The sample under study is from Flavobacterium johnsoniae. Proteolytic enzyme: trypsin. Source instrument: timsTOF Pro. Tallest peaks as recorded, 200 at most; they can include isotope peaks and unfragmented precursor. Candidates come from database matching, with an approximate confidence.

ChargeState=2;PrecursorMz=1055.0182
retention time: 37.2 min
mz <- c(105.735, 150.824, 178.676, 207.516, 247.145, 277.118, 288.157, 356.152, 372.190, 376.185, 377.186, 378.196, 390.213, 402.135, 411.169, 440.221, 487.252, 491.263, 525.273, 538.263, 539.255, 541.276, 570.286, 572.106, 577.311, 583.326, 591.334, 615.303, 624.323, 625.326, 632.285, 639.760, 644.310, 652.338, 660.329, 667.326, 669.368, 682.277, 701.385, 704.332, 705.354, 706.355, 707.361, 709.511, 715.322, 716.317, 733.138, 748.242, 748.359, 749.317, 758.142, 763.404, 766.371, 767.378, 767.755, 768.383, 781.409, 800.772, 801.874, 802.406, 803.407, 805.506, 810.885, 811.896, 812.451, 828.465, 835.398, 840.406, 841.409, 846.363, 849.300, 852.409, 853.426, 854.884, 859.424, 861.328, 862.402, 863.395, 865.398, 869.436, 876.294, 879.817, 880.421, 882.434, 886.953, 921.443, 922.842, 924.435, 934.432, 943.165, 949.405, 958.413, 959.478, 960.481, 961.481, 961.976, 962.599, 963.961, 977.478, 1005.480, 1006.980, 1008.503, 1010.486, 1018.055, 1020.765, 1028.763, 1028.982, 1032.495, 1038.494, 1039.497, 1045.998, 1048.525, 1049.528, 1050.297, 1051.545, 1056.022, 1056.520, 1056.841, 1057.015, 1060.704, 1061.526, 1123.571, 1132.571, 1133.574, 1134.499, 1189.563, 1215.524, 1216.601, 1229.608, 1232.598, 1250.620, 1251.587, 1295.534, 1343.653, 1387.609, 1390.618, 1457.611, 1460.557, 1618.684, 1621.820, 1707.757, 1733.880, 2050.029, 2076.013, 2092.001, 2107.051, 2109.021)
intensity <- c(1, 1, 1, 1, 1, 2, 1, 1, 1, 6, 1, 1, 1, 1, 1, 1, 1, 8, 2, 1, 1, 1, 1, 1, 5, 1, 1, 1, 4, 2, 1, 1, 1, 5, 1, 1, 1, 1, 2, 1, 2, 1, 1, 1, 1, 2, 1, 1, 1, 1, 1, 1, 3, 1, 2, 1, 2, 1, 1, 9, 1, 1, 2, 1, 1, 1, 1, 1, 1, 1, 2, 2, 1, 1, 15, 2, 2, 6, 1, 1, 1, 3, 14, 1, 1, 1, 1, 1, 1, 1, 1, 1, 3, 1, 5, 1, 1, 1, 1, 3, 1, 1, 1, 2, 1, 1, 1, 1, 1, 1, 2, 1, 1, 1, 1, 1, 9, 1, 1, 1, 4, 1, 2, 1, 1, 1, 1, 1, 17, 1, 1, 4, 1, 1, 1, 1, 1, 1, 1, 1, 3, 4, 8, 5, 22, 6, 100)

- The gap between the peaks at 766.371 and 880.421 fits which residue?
  Spacing 114.050 -> asparagine (N), residue mass 114.043.

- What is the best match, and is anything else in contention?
  VFELYNNPATTGPDVTTGGR, 99%

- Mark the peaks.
  y4 390.213, y5 +T 491.263, y7 +DV 705.354, y8 +P 802.406, y9 +G 859.424, y11 +TT 1061.526, y12 +A 1132.571, y13 +P 1229.608, y13²⁺ 615.303, y14 +N 1343.653, y16²⁺ +YN 810.885, y17 +L 1733.880, y19²⁺ +FE 1005.480, b2 +VF 247.145, b3 +E 376.185, b5 +LY 652.338, b6 +N 766.371, b7 +N 880.421, b8 +P 977.478, b9 +A 1048.525, b11 +TT 1250.620, y16-H2O²⁺ 801.874, b6-H2O 748.359, b7-H2O 862.402, b7-NH3 863.395, b8-H2O 959.478, b11-H2O 1232.598, precursor-H2O²⁺ 1045.998, precursor 2109.021, b3 isotope 377.186, y7 isotope 706.355, b6 isotope 767.378, y8 isotope 803.407, b8-H2O isotope 960.481, b9 isotope 1049.528, y12 isotope 1133.574

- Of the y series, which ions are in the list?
  y4, y5, y7, y8, y9, y11, y12, y13, y14, y16, y17 and y19.

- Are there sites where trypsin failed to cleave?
  None were missed.